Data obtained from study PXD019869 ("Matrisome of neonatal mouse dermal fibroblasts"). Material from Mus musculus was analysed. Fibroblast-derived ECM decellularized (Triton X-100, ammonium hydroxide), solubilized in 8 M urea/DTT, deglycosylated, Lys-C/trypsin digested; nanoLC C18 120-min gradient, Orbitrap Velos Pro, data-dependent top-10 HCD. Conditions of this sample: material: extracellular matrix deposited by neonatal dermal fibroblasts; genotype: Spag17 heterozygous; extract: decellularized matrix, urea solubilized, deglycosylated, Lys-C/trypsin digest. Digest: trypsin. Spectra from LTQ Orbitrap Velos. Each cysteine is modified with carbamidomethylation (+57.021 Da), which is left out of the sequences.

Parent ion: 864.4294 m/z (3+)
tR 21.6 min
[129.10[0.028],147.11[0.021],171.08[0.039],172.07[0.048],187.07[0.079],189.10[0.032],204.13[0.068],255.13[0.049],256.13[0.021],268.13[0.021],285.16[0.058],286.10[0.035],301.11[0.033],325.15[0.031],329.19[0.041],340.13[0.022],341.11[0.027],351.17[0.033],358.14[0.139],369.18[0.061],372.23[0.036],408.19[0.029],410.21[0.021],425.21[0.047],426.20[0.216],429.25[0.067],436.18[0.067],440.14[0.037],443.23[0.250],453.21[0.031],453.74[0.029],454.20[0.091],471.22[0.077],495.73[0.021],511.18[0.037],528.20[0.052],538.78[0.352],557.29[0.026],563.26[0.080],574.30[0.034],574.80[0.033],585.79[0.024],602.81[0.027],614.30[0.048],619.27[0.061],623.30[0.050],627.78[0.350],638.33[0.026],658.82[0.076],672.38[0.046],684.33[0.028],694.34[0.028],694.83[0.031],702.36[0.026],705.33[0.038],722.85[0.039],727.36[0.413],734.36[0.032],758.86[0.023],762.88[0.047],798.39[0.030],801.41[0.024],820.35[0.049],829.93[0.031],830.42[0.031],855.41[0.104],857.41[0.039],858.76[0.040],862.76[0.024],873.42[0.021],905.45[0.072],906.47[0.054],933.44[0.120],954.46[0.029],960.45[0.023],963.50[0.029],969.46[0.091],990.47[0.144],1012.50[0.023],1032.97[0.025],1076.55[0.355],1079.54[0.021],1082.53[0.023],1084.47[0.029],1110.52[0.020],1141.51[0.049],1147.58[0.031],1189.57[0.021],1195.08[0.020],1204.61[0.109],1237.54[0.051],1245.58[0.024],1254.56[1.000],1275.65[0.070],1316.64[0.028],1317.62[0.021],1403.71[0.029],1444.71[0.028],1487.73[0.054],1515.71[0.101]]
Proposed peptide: GERGYP(+15.99)GSIGPTGAAGAP(+15.99)GPHGSVGPAGK (0.70)
Observed mass: 2590.266 Da
Labelled peaks: y1 = 147.11; y2 = 204.13; y4 = 372.23; y5 = 429.25; y8 = 672.38; y10 = 906.47; y10++ = 453.74; y11 = 963.50; y12 = 1076.55; y12++ = 538.78; y13 = 1147.58; y13++ = 574.30; y14 = 1204.61; y14++ = 602.81; y15 = 1275.65; y15++ = 638.33; y17 = 1403.71; y17++ = 702.36; y19++ = 801.41; y20++ = 829.93; b2 = 187.07; b5 = 563.26; b8 = 820.35; b9 = 933.44; b10 = 990.47; b10++ = 495.73; b13 = 1245.58; b13++ = 623.30; b14 = 1316.64; b14++ = 658.82; b15++ = 694.34; b16++ = 722.85; b17 = 1515.71; b21++ = 960.45; b25++ = 1110.52; y1-H2O = 129.10; y18-NH3 = 1487.73; b12-H2O++ = 585.79; b13-H2O++ = 614.30; a9 = 905.45; precursor-NH3+++ = 858.76; internal GPT = 256.13; internal P(+15.99)GP = 268.13